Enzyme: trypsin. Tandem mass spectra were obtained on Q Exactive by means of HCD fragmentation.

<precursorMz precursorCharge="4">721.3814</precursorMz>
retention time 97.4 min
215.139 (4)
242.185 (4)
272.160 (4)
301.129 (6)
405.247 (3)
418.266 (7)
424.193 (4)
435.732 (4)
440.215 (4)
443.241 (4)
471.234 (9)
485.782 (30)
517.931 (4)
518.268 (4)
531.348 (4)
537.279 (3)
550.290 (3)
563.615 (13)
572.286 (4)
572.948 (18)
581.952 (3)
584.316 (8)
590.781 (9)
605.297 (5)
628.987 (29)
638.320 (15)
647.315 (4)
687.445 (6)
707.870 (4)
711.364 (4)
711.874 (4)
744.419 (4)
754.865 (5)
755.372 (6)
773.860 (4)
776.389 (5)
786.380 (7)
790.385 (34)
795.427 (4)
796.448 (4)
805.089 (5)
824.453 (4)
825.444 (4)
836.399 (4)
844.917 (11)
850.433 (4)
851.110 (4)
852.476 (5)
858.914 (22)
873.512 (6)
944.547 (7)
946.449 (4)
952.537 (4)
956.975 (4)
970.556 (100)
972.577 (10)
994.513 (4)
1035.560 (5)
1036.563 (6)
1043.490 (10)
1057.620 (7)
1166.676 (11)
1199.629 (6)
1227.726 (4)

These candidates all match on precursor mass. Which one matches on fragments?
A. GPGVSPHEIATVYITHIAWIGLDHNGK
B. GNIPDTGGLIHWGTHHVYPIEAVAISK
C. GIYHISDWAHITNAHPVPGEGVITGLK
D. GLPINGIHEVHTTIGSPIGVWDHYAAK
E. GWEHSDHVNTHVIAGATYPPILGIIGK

Selected: C, GIYHISDWAHITNAHPVPGEGVITGLK. The number of matched b and y ions is 1 for A, 1 for B, 21 for C, 1 for D and 0 for E.

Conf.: very high, 99%
Identified fragments:
- y4, 418.266
- y5, 531.348
- y7, 687.445
- y9, 873.512
- y10, 970.556
- y10++, 485.782
- y12, 1166.676
- y16++, 795.427
- b4, 471.234
- b5, 584.316
- b7, 786.380
- b9, 1043.490
- b10++, 590.781
- b11++, 647.315
- b13++, 754.865
- b14++, 790.385
- b15++, 858.914
- b15+++, 572.948
- b16+++, 605.297
- b17++, 956.975
- b17+++, 638.320
- y2-H2O, 242.185
- y10-H2O, 952.537
- a4, 443.241
- internal IT, 215.139
- internal ITG, 272.160
- internal YH, 301.129
- internal TNAH, 424.193
- internal PGEGV, 440.215
- b13++ M+1, 755.372